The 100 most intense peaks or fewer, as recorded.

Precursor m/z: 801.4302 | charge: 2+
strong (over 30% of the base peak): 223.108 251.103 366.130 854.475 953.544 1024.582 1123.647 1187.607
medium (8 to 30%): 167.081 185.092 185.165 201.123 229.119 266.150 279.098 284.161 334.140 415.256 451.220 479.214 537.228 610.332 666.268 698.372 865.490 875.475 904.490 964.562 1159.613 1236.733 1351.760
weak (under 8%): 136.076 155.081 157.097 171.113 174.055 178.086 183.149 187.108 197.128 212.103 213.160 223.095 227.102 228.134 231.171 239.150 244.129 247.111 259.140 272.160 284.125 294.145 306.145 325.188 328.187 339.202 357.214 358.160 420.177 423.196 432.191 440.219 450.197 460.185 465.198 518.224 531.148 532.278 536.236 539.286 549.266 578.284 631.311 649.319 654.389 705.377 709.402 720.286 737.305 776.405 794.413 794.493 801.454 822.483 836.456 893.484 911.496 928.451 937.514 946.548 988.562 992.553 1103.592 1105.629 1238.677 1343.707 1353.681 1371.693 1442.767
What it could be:
1. SYDIVAVRPGEPSVL: 99%
Mods: none | Calculated monoisotopic mass: 1600.8461 Da | Protein: Ribonuclease P protein subunit p30 (CELE_H35B03.2, V6CJB4) | Protein's organism: Caenorhabditis elegans | Measured neutral mass: 1600.846 Da
Explained peaks:
imm Y 136.08
internal-PG 155.08
internal-PS-CO 157.10
internal-PS-H2O 167.08
internal-VA 171.11
internal-PS 185.09
internal-SV 187.11
internal-DI-CO 201.12
y2-H2O 213.16
a2 223.11
internal-EP 227.10
internal-DI 229.12
y2 231.17
b2 251.10
internal-PSV-H2O 266.15
internal-YD 279.10
internal-PGE 284.13
internal-PSV 284.16
internal-DIV 328.19
b3 366.13
y4 415.26
a4 451.22
b4 479.21
b5 578.28
b6-H2O 631.31
b6 649.32
y7 698.37
y8-H2O 836.46
y8 854.48
b8 904.49
y9 953.54
y10 1024.58
y11-H2O 1105.63
y11 1123.65
a11 1159.61
b11 1187.61
y12 1236.73
y13 1351.76
b13-H2O 1353.68
b13 1371.69

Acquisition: The sample derives from Caenorhabditis elegans. Recorded for this sample: strain: syp-4::ha(ie29); gfp::cosa-1(meIs8); genotype: HA-tagged SYP-4, GFP-tagged COSA-1; material: meiotic nuclei from germline; time: young adult (48 hours after L1); medium: peptone-enriched nematode growth medium with E. coli OP50; treatment: bait: anti-HA antibody (SYP-4::HA); extract: anti-HA immunoprecipitation, in-gel digestion. The protein sample was treated with chymotrypsin for digestion.